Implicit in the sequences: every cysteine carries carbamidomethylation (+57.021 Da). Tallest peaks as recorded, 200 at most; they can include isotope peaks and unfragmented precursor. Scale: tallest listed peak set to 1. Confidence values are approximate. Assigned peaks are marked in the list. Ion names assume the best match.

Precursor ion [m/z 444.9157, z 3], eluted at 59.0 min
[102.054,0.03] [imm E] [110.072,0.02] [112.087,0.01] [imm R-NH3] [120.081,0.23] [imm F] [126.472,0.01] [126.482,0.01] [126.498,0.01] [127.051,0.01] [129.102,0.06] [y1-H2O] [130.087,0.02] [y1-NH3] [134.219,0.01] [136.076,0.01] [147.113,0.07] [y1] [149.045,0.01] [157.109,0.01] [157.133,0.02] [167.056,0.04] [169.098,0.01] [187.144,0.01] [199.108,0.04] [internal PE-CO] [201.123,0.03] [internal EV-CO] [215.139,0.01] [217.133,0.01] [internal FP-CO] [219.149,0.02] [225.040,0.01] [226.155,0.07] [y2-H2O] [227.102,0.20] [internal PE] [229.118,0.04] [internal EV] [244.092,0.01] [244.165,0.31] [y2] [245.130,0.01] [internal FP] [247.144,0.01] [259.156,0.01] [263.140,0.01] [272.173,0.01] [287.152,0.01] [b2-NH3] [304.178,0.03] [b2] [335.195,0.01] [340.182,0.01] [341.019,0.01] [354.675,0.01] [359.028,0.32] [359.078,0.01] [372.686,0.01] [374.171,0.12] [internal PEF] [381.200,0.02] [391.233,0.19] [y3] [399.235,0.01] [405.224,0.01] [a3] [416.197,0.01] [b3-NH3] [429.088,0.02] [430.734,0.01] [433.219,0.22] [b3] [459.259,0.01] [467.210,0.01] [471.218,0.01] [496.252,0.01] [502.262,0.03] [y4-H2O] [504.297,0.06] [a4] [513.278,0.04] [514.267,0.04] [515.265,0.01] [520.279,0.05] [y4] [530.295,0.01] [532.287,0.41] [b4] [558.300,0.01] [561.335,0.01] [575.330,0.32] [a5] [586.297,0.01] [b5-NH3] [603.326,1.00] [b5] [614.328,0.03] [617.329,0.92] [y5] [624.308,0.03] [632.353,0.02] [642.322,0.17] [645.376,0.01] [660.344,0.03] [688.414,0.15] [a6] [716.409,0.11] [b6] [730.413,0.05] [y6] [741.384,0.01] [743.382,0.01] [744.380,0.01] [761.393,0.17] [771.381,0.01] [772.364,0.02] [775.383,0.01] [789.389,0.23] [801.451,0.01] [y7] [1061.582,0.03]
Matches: {"RFEVALPEFPK": "99%"}
Formula: C64H97N15O16
Precursor mass error: +1.1 ppm
Matched intensity: 75%
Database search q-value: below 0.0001
From protein: ATP-dependent RNA helicase SUB2 (SMACR_05233, A0A8S8ZT97)
Organism: Sordaria macrospora
Measured neutral mass: 1331.725 Da

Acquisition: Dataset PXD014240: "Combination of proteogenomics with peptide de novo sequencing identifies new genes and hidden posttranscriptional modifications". Derived from Sordaria macrospora. The digest was prepared with trypsin.